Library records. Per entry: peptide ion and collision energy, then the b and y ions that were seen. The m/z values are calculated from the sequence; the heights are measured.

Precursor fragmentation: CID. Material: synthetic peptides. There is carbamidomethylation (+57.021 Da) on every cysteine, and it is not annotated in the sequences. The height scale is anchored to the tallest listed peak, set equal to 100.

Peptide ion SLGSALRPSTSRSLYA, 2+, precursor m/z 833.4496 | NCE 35
253.118  1 <y2>
258.145  1 <b3>
345.177  1 <b4>
366.202  1 <y3>
416.214  3 <b5>
442.727  1 <y8(2+)>
453.234  2 <y4>
529.298  3 <b6>
569.304  6 <y10(2+)>
607.336  10 <b12(2+)>
609.336  3 <y5>
625.846  5 <y11(2+)>
650.852  7 <b13(2+)>
661.365  9 <y12(2+)>
685.399  34 <b7>
696.367  9 <y6>
704.881  5 <y13(2+)>
707.394  10 <b14(2+)>
733.392  14 <y14(2+)>
782.452  5 <b8>
788.926  100 <b15(2+)>
789.934  14 <y15(2+)>
797.415  67 <y7>
869.484  3 <b9>
884.447  4 <y8>
970.532  3 <b10>
981.500  68 <y9>
1057.564  3 <b11>
1137.601  4 <y10>
1213.665  4 <b12>
1250.685  10 <y11>
1321.722  4 <y12>

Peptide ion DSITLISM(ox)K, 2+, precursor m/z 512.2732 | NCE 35
203.066  5 <b2>
294.148  8 <y2>
316.150  10 <b3>
354.702  1 <y6(2+)>
381.180  73 <y3>
411.244  20 <y7(2+)>
417.198  18 <b4>
454.760  4 <y8(2+)>
494.264  86 <y4>
530.282  13 <b5>
607.348  39 <y5>
643.366  35 <b6>
708.396  100 <y6>
730.398  4 <b7>
821.480  17 <y7>
877.434  4 <b8>

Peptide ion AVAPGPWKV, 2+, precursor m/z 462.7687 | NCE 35
171.113  33 <b2>
242.150  42 <b3>
246.181  15 <y2>
293.671  2 <y5(2+)>
342.197  31 <y6(2+)>
377.716  89 <y7(2+)>
396.224  3 <b5>
404.229  7 <b8(2+)>
427.250  2 <y8(2+)>
432.261  2 <y3>
529.313  3 <y4>
586.335  4 <y5>
679.356  20 <b7>
683.388  100 <y6>
754.425  64 <y7>
807.451  10 <b8>

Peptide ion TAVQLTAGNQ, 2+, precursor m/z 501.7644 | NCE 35
147.076  8 <y1>
173.092  3 <b2>
261.119  9 <y2>
272.160  8 <b3>
318.141  39 <y3>
389.178  100 <y4>
400.219  23 <b4>
490.226  56 <y5>
513.303  32 <b5>
603.310  20 <y6>
614.351  100 <b6>
685.388  41 <b7>
731.368  11 <y7>
742.409  7 <b8>
830.437  1 <y8>
856.452  19 <b9>

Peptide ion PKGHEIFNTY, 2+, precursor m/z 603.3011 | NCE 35
182.081  12 <y1>
226.155  3 <b2>
283.129  40 <y2>
397.172  3 <y3>
405.219  1 <b7(2+)>
420.235  6 <b4>
462.217  12 <y7(2+)>
490.727  13 <y8(2+)>
512.764  100 <b9(2+)>
544.240  6 <y4>
549.278  10 <b5>
554.775  3 <y9(2+)>
657.324  3 <y5>
662.362  26 <b6>
786.367  1 <y6>
809.430  17 <b7>
923.473  36 <b8>
980.447  5 <y8>
1024.521  22 <b9>

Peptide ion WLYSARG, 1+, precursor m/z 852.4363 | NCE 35
300.171  26 <b2>
303.178  4 <y3>
390.210  7 <y4>
463.234  19 <b3>
550.266  2 <b4>
553.273  11 <y5>
621.303  12 <b5>
666.357  10 <y6>
777.404  100 <b6>

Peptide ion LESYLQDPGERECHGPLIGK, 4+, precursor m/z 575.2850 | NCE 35
215.655  5 <y4(2+)>
243.134  7 <b2>
441.237  2 <y8(2+)>
483.914  57 <y13(3+)>
522.256  2 <y14(3+)>
564.942  4 <y15(3+)>
602.637  8 <y16(3+)>
656.991  6 <y17(3+)>
686.002  100 <y18(3+)>
725.367  7 <y13(2+)>
729.016  6 <y19(3+)>
782.880  3 <y14(2+)>
846.910  2 <y15(2+)>
849.399  5 <b7>
903.452  1 <y16(2+)>

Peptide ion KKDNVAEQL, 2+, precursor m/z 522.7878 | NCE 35
243.637  2 <b4(2+)>
257.197  4 <b2>
260.160  7 <y2>
328.690  4 <b6(2+)>
372.224  7 <b3>
389.203  2 <y3>
393.211  3 <b7(2+)>
457.241  100 <b8(2+)>
458.740  3 <y8(2+)>
460.240  3 <y4>
486.267  4 <b4>
559.309  2 <y5>
585.336  11 <b5>
656.373  10 <b6>
673.352  4 <y6>
785.415  18 <b7>
788.378  4 <y7>
913.474  6 <b8>
916.473  4 <y8>